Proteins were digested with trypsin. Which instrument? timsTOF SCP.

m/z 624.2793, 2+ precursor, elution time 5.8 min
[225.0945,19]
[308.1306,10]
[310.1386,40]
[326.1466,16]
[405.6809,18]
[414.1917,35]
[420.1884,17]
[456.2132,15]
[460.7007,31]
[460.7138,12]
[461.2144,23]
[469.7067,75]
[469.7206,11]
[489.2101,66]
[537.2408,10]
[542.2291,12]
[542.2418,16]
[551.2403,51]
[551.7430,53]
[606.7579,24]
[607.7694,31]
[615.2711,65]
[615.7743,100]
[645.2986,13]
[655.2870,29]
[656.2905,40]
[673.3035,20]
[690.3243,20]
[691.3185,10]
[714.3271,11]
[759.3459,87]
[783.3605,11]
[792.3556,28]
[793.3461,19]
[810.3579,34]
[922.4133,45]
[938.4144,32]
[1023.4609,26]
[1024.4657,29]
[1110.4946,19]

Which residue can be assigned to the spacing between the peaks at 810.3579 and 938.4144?
The step is 128.0565; glutamine (Q) has residue mass 128.0586 and matches it.

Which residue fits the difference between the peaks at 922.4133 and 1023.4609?
They sit 101.0476 apart, and that matches threonine (T) (residue mass 101.0477).

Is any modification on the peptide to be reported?
No, there is none to report.

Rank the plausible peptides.
  HSTYPSHQYQ - very high

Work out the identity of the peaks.
225.09 b2; 308.13 b3-18; 310.14 y2; 326.15 b3; 405.68 b7(2+); 420.19 y3-18; 460.70 b8-18(2+); 461.21 a4; 469.71 b8(2+); 489.21 b4; 542.24 b9-18(2+); 551.24 b9(2+); 551.74 b9(2+) 13C; 615.27 precursor-18(2+); 615.77 precursor-17(2+); 645.30 a6; 655.29 b6-18; 673.30 b6; 759.35 y6; 792.36 b7-18; 810.36 b7; 922.41 y7; 938.41 b8; 1023.46 y8; 1024.47 y8 13C; 1110.49 y9

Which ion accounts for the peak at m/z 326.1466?
The identity of the m/z 326.1466 peak is b3: the first 3 residues (HST), charge 1+.

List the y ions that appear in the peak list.
y2, y6, y7, y8 and y9.

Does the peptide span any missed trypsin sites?
Missed cleavages: none.

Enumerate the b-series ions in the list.
b2, b3, b4, b6, b7, b8 and b9.